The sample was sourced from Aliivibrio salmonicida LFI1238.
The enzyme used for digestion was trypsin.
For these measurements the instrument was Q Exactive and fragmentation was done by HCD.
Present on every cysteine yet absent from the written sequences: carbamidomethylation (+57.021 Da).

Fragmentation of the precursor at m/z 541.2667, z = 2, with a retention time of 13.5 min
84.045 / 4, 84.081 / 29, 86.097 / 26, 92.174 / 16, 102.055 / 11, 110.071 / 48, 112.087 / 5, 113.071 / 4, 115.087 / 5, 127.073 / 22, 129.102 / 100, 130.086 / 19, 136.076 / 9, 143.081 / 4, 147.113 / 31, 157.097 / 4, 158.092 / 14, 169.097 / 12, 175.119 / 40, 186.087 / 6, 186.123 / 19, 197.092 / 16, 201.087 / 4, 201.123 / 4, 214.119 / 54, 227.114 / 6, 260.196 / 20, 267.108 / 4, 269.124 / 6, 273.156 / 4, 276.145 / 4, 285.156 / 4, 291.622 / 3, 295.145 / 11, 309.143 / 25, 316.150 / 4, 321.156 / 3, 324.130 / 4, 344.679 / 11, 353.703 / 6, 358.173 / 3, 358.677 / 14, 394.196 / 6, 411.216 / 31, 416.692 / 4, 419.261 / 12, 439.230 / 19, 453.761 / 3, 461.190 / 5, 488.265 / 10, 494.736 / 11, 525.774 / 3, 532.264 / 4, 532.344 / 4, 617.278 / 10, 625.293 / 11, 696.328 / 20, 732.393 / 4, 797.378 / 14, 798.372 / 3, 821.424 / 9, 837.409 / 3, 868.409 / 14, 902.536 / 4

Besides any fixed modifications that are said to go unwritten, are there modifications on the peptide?
Negative.

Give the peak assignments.
y1: 175.12
y3: 439.23
y5: 625.29
y6: 696.33
y7: 797.38
y8: 868.41
b2: 214.12
b3: 285.16
y1-NH3: 158.09
y2-NH3: 321.16
b2-NH3: 197.09
a2: 186.12
precursor-H2O^2: 532.26
int(NATA): 358.17
immonium R-NH3: 112.09
immonium Y: 136.08

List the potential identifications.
{"VNATAADTYR": "secure, 99%"}
Probable second peptide in the scan: GVHEGHVAAEVISGKK (3+), giving y1 147.11, b2 157.10, y4 419.26, y5 532.34, b6 617.28, y9 902.54